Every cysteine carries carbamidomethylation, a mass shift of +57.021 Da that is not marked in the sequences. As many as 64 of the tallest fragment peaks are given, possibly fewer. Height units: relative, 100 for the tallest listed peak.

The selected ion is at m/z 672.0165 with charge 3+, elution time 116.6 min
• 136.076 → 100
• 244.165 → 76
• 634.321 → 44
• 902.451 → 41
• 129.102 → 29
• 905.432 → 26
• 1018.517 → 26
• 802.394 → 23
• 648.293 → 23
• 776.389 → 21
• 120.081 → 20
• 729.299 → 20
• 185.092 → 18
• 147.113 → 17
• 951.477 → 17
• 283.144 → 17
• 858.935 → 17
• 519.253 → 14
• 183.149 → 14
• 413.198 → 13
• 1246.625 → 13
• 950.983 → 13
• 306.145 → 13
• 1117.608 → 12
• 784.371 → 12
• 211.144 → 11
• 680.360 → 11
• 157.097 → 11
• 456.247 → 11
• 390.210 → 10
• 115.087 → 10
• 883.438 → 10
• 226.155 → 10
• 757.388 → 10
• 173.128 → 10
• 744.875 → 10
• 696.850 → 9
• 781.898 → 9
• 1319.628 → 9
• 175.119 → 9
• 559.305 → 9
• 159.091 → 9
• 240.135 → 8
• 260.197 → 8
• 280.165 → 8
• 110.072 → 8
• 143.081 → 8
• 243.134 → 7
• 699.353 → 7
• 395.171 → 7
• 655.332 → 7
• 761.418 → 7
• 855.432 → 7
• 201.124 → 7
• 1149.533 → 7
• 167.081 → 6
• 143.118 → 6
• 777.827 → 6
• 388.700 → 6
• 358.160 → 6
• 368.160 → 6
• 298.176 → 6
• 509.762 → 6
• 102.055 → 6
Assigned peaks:
175.119  y1 +R
390.210  y4 +AGS
519.253  y5 +E
648.293  y6 +E
776.389  y7 +K
388.700  y7 2+
905.432  y8 +E
1018.517  y9 +I
509.762  y9 2+
1246.625  y11 +EV
680.360  y12 2+ +L
744.875  y13 2+ +E
802.394  y14 2+ +D
858.935  y15 2+ +L
902.451  y16 2+ +S
950.983  y17 2+ +P
634.321  y17 3+
211.144  b2 +IP
298.176  b3 +S
655.332  b6 +LDE
280.165  b3-H2O
183.149  a2
358.160  internal LDE
102.055  Imm-E
951.477  y17 2+ M+1
Top hit: IPSLDELEVIEKEEAGSR - firm
Modified residues: none; Chemical formula: C86H144N22O33; Mass error: +0.5 ppm; Matched intensity: 40%; Source protein: Sodium-dependent neutral amino acid transporter B(0)AT1 (Slc6a19, Q9D687); Position in protein: 15-32; Taxon: Mus musculus; Order taken from the database: E8-V9, A15-S17

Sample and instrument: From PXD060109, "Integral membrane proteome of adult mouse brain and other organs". Source species: Mus musculus. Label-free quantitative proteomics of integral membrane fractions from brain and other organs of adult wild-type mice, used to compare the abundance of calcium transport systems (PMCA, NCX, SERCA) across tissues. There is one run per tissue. Experimental condition: genotype: wild type; material: kidney; extract: integral membrane fraction (carbonate-extracted); time: adult. The protease used was trypsin.